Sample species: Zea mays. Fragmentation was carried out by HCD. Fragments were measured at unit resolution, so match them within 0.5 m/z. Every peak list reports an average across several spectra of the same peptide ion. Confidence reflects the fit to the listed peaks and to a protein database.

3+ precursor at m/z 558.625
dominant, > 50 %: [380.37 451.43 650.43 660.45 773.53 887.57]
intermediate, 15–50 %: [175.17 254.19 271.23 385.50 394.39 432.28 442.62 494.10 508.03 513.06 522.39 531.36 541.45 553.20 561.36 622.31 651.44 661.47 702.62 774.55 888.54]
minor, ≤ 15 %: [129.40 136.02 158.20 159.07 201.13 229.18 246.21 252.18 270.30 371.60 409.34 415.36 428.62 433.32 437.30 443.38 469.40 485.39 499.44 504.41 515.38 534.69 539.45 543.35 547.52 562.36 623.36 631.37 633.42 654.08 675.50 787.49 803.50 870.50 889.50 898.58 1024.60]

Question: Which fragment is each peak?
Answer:
- y1, 175.17
- y2, 246.21
- y3, 432.28
- y4, 561.36
- y5, 660.45
- y6, 773.53
- y7, 887.57
- y8, 1024.60
- y8++, 513.06
- y11++, 654.08
- y12++, 702.62
- b2, 271.23
- b5, 522.39
- b6, 650.43
- b7, 787.49
- b7++, 394.39
- b8++, 451.43
- b9++, 508.03
- b11++, 622.31
- y1-NH3, 158.20
- y2-NH3, 229.18
- y4-H2O, 543.35
- y7-NH3, 870.50
- b2-NH3, 254.19
- b6-NH3, 633.42
- a4, 437.30
- y3-NH3 or b11+++, 415.36
- immonium W, 159.07
- y3 M+1, 433.32
- y4 M+1, 562.36
- b6 M+1, 651.44
- y5 M+1, 661.47
- y6 M+1, 774.55
- y7 M+1, 888.54

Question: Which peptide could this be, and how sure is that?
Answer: NRPPGQHNLVEWAR
Estimated confidence: 99%
Not ruled out: none

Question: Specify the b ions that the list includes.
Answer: b2, b5, b6, b7, b8, b9 and b11.

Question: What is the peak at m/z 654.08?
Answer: The peak at m/z 654.08 is the ion y11++, which here means the last 11 residues (PGQHNLVEWAR), charge 2+.

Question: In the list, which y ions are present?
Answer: y1, y2, y3, y4, y5, y6, y7, y8, y11 and y12.